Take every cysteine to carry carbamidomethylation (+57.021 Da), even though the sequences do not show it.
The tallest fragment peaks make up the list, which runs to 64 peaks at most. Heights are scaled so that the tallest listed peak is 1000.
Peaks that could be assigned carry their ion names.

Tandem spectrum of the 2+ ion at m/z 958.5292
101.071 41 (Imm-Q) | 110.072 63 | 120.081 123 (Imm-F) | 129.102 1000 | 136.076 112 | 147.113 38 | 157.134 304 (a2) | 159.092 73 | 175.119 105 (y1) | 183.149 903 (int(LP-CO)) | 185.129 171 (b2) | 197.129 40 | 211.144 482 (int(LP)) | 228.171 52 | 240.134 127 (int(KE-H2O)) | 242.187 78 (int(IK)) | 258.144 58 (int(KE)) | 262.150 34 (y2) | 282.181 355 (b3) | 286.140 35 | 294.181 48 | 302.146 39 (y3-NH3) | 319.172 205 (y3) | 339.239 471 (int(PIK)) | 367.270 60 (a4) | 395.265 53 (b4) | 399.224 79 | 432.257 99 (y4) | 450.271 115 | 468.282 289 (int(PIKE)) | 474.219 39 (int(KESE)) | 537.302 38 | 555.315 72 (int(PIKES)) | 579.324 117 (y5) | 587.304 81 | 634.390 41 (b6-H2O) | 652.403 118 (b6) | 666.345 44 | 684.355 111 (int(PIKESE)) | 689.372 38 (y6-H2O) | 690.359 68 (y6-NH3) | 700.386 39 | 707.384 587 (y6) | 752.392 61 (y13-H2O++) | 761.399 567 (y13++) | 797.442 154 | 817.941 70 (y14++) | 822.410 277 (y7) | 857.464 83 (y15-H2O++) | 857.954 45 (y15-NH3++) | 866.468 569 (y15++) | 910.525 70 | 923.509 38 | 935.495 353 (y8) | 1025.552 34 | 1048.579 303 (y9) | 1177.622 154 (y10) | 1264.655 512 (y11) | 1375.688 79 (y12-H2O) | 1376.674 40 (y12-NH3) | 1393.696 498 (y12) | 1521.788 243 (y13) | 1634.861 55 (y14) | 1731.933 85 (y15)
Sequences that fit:
- ALPIKESEIIDQFLGSR (99%)
Modified residues: none
Share of listed intensity explained: 81%
Bond coverage: 15 of 16
Precursor neutral mass: 1915.044 Da
Residues the ladder does not order: A1-L2

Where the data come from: Sample from Macrostomum lignano. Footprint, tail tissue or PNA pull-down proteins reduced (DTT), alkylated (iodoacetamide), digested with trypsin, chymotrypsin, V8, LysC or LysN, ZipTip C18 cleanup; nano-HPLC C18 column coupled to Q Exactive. Enzymatic digestion was performed using trypsin. The spectra come from Q Exactive, and fragmentation was by HCD.